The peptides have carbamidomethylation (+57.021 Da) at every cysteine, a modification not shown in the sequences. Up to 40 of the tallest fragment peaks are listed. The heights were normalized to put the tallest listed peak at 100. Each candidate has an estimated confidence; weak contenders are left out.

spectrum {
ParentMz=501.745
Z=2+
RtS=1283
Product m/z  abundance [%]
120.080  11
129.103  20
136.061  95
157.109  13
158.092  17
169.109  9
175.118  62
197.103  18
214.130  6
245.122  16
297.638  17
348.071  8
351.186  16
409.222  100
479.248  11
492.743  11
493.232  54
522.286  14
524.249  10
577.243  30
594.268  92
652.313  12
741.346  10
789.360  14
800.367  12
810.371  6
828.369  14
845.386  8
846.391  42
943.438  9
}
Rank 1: RGHQDFSR (0.99)
Modified residues: none
Formula: C41H63N17O13
Theoretical neutral mass: 1001.4791 Da
Matched intensity: 77%
Source protein: Cytoskeleton-associated protein 4 (Ckap4, D3ZH41)
Organism: Rattus norvegicus
Neutral mass: 1001.475 Da
Assignments: 120.080 F immonium | 157.109 y1-H2O | 158.092 y1-NH3 | 175.118 y1 | 197.103 b2-NH3 | 214.130 b2 | 245.122 y2-NH3 | 297.638 b5²⁺ | 351.186 b3 | 409.222 y3 | 479.248 b4 | 492.743 precursor-H2O²⁺ | 493.232 precursor-NH3²⁺ | 524.249 y4 | 577.243 b5-NH3 | 594.268 b5 | 652.313 y5 | 741.346 b6 | 789.360 y6 | 810.371 b7-H2O | 828.369 b7 | 846.391 y7

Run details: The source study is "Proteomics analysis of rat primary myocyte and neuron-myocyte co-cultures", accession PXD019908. Species sampled: Rattus norvegicus. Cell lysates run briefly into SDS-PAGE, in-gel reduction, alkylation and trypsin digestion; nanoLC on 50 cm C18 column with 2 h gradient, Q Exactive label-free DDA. Digestion: trypsin. Instrument used: Q Exactive.